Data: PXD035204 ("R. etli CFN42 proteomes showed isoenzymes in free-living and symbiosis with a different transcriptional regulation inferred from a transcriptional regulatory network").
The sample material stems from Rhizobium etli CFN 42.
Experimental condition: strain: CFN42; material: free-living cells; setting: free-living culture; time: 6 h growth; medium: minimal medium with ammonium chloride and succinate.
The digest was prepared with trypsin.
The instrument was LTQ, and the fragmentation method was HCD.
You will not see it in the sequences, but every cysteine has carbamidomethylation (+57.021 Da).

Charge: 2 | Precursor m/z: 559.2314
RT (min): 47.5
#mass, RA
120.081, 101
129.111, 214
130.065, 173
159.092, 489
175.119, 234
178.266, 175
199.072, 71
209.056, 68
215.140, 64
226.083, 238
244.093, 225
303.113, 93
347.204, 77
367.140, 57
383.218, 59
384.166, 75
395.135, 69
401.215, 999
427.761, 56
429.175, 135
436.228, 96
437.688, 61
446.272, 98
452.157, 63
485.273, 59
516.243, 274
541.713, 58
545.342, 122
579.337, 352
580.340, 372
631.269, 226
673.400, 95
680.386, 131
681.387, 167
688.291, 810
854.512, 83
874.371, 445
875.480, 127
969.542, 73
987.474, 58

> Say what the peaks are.
y_1 +R = 175.119; y_3 +PE = 401.215; y_4 +D = 516.243; y_5 +D = 631.269; y_6 +G = 688.291; y_7 +W = 874.371; y_7++ = 437.688; b_2 +EN = 244.093; y_7-NH3++ = 429.175; b_2-H2O = 226.083; imm W = 159.092

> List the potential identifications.
ENWGDDPER
Match confidence: 99%

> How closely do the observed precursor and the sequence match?
The deviation from the calculated m/z of 559.2309 is +0.9 ppm.

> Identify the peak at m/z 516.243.
That's y_4 at m/z 516.243, in other words the last 4 residues (DPER), charge 1+.

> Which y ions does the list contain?
y1, y3, y4, y5, y6 and y7.